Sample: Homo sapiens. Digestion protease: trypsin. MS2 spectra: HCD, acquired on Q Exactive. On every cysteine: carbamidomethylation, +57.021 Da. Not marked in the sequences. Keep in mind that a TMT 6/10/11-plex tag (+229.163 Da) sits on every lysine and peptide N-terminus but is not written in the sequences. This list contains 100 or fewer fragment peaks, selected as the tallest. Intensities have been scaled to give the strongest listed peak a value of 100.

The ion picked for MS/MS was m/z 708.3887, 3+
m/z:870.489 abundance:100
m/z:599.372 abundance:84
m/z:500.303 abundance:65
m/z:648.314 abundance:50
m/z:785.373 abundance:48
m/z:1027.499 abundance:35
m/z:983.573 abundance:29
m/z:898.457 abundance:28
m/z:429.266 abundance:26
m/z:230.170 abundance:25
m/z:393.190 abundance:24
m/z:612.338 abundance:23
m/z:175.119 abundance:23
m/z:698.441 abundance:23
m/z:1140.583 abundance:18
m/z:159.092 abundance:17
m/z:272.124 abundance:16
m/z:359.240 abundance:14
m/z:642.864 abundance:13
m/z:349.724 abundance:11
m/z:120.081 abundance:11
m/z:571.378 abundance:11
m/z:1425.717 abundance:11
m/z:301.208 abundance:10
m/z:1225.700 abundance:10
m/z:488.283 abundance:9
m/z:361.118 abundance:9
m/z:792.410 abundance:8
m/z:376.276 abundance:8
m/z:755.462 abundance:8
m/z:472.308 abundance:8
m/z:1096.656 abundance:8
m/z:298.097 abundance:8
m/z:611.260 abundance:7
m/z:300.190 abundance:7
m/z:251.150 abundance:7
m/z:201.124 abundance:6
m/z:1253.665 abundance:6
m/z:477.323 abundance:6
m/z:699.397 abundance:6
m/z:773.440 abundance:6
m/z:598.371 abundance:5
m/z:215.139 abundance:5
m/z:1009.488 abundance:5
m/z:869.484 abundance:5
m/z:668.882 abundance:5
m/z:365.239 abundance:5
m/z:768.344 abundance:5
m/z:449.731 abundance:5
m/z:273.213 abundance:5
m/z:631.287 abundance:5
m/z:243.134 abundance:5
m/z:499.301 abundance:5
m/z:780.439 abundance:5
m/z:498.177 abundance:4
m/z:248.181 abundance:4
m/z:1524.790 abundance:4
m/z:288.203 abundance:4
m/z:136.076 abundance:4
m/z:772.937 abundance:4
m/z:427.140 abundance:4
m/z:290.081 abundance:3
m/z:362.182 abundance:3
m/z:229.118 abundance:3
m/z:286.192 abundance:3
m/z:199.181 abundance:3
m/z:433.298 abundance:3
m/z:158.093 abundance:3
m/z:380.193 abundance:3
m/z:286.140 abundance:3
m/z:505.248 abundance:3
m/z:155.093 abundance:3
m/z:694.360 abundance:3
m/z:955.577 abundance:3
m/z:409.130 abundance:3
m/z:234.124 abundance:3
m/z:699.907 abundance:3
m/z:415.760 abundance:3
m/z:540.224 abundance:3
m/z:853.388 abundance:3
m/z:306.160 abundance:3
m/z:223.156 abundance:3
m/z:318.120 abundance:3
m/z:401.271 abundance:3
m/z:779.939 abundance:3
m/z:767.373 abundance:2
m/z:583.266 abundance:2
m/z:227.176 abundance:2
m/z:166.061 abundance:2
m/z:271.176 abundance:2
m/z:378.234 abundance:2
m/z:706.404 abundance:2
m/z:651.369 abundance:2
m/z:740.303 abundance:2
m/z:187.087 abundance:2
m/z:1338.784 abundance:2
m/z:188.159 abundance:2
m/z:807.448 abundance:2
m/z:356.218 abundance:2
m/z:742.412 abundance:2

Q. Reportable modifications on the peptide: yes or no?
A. Modifications to report: none.

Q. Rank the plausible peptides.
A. AQAVVGDLLELHCEALR
Probability correct: 99%
Other candidates: nothing close

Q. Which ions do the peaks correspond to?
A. 158.093 y(1)-NH3, 175.119 y(1), 199.181 int LL-CO, 201.124 int DL-CO, 215.139 int LE-CO, 223.156 int LH-CO, 227.176 int LL, 229.118 int DL, 230.170 intact tag, 243.134 int LE, 251.150 int LH, 271.176 y(2)-NH3, 272.124 int VGD, 273.213 a(1), 286.140 int GDL, 288.203 y(2), 290.081 int CE, 298.097 int HC, 301.208 b(1), 356.218 int LLE, 359.240 y(3), 361.118 int CEA, 362.182 int ELH-H2O, 380.193 int ELH, 393.190 y(6)++, 401.271 a(2), 409.130 int HCE-H2O, 427.140 int HCE, 429.266 b(2), 449.731 y(7)++, 472.308 a(3), 488.283 y(4), 498.177 int HCEA, 500.303 b(3), 505.248 y(8)-H2O++, 540.224 int ELHC, 571.378 a(4), 599.372 b(4), 631.287 y(5)-NH3, 648.314 y(5), 698.441 b(5), 755.462 b(6), 768.344 y(6)-NH3, 785.373 y(6), 870.489 b(7), 898.457 y(7), 955.577 a(8), 983.573 b(8), 1009.488 y(8)-H2O, 1027.499 y(8), 1096.656 b(9), 1140.583 y(9), 1225.700 b(10), 1253.665 y(10), 1338.784 b(11), 1425.717 y(12), 1524.790 y(13)

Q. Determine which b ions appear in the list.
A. b1, b2, b3, b4, b5, b6, b7, b8, b9, b10 and b11.

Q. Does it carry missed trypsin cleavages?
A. None present.

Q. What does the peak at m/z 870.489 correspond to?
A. The ion b(7) accounts for m/z 870.489: the first 7 residues (AQAVVGD), charge 1+.